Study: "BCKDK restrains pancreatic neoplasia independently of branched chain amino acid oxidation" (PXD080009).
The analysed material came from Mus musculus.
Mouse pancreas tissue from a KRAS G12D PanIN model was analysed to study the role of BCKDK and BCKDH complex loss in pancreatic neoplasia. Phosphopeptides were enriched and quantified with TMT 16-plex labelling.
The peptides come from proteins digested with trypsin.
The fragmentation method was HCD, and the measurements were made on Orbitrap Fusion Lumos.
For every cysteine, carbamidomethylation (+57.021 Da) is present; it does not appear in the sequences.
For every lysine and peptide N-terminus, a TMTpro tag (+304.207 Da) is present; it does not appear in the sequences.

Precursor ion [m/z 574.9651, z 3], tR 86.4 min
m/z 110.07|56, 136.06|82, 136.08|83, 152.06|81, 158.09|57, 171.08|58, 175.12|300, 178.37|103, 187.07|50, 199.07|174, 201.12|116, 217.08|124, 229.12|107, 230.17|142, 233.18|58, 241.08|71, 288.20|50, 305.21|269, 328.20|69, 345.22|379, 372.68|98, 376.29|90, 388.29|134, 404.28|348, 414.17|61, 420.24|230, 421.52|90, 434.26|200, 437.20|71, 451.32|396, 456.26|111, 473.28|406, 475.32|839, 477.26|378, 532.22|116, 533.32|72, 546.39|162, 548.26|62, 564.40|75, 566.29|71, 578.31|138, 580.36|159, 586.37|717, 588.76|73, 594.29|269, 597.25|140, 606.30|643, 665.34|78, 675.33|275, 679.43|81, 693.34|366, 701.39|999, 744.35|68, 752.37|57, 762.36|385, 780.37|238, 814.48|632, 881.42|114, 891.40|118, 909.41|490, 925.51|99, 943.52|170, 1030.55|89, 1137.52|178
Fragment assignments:
ion	m/z
y1	175.12
y2	288.20
y3	345.22
y4	473.28
y5	586.37
y6	701.39
y7	814.48
y8	943.52
y9	1030.55
b1	420.24
b2	477.26
b3	606.30
b4	693.34
b5	780.37
b6	909.41
b8	1137.52
y1-NH3	158.09
y3-NH3	328.20
y4-NH3	456.26
y8-H2O	925.51
b4-H2O	675.33
b5-H2O	762.36
b6-H2O	891.40
a3	578.31
a4	665.34
a5	752.37
a6	881.42
internal-GE	187.07
internal-ES-H2O	199.07
internal-LD-CO	201.12
internal-ES	217.08
internal-LD	229.12
tag ion	305.21
Shortlist:
1. N(+0.98)GESSELDLQGIR (99%)
Mods: deamidation on N1
Formula: C65[13C]7H120N18[15N]2O28
Theoretical neutral mass: 1721.8756 Da
Precursor error: -1.3 ppm
Bond coverage: 12 of 12
Protein: Protein canopy homolog 2 (Cnpy2, Q9QXT0)
Position in protein: 112-124
Precursor neutral mass: 1721.873 Da
Order not fixed by the main ion series: none